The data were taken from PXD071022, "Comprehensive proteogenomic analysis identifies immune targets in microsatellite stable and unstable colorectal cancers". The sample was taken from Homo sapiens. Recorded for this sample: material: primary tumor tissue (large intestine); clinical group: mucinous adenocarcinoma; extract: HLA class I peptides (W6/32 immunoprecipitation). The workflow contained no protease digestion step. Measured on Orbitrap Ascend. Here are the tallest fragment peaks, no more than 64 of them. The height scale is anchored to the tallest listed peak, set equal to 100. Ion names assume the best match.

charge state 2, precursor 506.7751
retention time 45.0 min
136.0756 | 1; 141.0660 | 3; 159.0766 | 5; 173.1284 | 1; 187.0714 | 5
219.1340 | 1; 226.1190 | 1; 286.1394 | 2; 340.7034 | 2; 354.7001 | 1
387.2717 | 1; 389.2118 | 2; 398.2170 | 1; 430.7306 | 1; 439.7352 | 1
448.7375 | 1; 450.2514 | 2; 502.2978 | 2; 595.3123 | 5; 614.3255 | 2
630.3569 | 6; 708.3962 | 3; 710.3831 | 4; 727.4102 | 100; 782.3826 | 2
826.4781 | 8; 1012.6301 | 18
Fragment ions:
m/z 387.2717: y3 +RVI
m/z 502.2978: y4 +D
m/z 630.3569: y5 +Q
m/z 727.4102: y6 +P
m/z 826.4781: y7 +V
m/z 187.0714: b2 +GE
m/z 286.1394: b3 +V
m/z 782.3826: b7
m/z 710.3831: y6-NH3
m/z 159.0766: a2
m/z 226.1190: PQ internal
Best candidate: GEVPQDRVI
Est. probability: 0.99
Formula: C43H73N13O15
Precursor mass error: +0.7 ppm
Bond coverage: 6 of 8
Stretches of unproven order: G1-E2, V8-I9